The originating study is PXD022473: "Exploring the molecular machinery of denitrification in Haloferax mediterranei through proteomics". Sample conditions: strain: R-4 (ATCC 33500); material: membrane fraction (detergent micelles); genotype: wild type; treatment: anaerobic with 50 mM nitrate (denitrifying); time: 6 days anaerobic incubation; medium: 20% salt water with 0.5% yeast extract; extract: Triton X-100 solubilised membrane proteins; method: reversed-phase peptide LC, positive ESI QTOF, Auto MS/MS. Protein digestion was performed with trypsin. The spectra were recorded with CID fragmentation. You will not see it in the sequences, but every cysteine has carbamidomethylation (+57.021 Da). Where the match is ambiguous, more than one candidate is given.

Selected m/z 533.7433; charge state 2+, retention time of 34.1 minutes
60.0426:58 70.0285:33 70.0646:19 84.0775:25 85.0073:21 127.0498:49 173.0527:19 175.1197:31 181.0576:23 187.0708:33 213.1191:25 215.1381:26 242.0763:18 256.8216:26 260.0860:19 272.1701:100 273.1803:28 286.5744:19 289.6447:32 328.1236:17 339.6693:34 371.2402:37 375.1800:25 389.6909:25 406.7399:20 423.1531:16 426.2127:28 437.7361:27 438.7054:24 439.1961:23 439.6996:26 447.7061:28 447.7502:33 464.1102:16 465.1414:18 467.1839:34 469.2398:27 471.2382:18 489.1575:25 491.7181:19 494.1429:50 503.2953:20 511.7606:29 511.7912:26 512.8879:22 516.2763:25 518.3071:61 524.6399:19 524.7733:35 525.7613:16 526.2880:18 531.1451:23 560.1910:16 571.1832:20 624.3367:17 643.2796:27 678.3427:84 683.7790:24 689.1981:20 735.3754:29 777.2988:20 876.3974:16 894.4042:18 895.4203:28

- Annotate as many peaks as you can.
  272.1701 = y2, 678.3427 = y5, 518.3071 = y4, 371.2402 = y3, 339.6693 = y5++, 175.1197 = y1, 447.7061 = y7++, 439.6996 = y7-NH3++ M+1, 438.7054 = y7-H2O++, 531.1451 = b5-H2O, 439.1961 = y7-NH3++, 777.2988 = b7-H2O, 173.0527 = b2, 260.0860 = b3, 70.0646 = imm P, 894.4042 = y7, 242.0763 = b3-H2O, 876.3974 = y7-H2O

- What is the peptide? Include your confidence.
  1) GDSECFVPR (prob. 0.90)